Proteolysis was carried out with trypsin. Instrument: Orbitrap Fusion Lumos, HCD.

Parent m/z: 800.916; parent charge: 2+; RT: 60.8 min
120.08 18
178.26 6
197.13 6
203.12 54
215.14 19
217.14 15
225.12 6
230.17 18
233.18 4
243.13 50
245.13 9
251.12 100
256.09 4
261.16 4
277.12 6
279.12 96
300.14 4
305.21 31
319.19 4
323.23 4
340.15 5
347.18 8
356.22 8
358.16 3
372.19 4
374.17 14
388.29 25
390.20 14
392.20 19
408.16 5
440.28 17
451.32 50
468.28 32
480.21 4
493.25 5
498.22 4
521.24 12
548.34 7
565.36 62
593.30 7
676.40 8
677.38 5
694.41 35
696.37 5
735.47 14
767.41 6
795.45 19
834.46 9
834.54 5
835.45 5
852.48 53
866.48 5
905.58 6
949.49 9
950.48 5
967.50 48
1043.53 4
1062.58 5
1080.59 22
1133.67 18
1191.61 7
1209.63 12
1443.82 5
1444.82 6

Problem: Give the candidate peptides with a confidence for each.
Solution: FMIELDGTENK(+304.21) (0.99)

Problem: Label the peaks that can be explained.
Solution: 120.08: imm(F), 215.14: internal IE-28, 217.14: internal MI-28, 225.12: internal IE-18, 243.13: internal IE, 245.13: internal MI, 251.12: a(2), 279.12: b(2), 305.21: whole tag, 340.15: internal ELD-18, 356.22: internal IEL, 358.16: internal ELD, 374.17: internal MIE, 392.20: b(3), 451.32: y(1), 493.25: a(4), 521.24: b(4), 548.34: y(2)-17, 565.36: y(2), 676.40: y(3)-18, 677.38: y(3)-17, 694.41: y(3), 795.45: y(4), 834.46: y(5)-18, 835.45: y(5)-17, 852.48: y(5), 949.49: y(6)-18, 950.48: y(6)-17, 967.50: y(6), 1062.58: y(7)-18, 1080.59: y(7), 1191.61: y(8)-18, 1209.63: y(8)

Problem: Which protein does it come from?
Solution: Beta-enolase (Eno3, P21550), residues 93 to 103.